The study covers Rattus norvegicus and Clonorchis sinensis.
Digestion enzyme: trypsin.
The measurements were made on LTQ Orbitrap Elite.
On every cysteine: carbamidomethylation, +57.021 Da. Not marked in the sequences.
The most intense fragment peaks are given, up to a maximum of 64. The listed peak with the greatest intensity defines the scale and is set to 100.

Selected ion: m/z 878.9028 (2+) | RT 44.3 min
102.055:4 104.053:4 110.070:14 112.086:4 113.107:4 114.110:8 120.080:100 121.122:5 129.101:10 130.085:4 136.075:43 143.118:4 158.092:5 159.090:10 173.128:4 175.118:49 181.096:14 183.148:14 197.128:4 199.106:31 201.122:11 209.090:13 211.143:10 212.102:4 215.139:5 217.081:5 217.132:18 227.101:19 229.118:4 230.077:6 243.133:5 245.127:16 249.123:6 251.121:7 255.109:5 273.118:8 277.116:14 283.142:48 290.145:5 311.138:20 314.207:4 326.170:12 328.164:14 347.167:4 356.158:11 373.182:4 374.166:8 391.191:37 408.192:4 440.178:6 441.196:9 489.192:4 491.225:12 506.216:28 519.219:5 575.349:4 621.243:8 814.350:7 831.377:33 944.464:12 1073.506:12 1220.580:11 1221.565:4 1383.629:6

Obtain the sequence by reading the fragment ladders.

Converting the precursor at m/z 878.9028 (2+) to neutral mass gives 1755.791 Da.

y ions read from the C-terminal end; the starting point is water plus a proton (19.018):
y1 175.118: +156.100 = R
y2 290.145: +115.027 = D
y3 391.191: +101.046 = T
y4 506.216: +115.025 = D
y5 621.243: +115.027 = D
y7 831.377: +210.134 = a gap, perhaps L/I + P
y8 944.464: +113.087 = L/I
y9 1073.506: +129.042 = E
y10 1220.580: +147.074 = F
y11 1383.629: +163.049 = Y
Step from the final y ion to the whole peptide (MH+): 373.17 = residues left unassigned

The b ions, taken from the N-terminus, build up from a proton (1.007):
b2 227.101: +226.094 = a gap, perhaps E + P
b3 374.166: +147.065 = F

Together the steps give (226.094 Da)FYFEL(210.134 Da)DDTDR, with each open stretch written as its mass. L stands for leucine or isoleucine, which have the same mass.

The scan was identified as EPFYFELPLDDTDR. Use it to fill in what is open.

EP weighs 226.095, for the gap of 226.094.
PL weighs 210.137, for the gap of 210.134.
Whole peptide: calculated 1755.799 Da, measured 1755.791.

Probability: 0.99
Fragment annotation:
175.118	y_1
290.145	y_2
391.191	y_3
506.216	y_4
621.243	y_5
831.377	y_7
944.464	y_8
1073.506	y_9
1220.580	y_10
1383.629	y_11
227.101	b_2
374.166	b_3
158.092	y_1-NH3
273.118	y_2-NH3
373.182	y_3-H2O
489.192	y_4-NH3
814.350	y_7-NH3
209.090	b_2-H2O
356.158	b_3-H2O
519.219	b_4-H2O
102.055	a_1
199.106	a_2
183.148	int LP-CO
201.122	int LD-CO
211.143	int LP
215.139	int EL-CO
217.081	int DT
217.132	int PF-CO
229.118	int LD
243.133	int EL
245.127	int PF
249.123	int FE-CO
277.116	int FE
283.142	int FY-CO
311.138	int FY
326.170	int PLD
408.192	int PFY
440.178	int YFE
441.196	int PLDD
112.086	immonium R-NH3
120.080	immonium F
136.075	immonium Y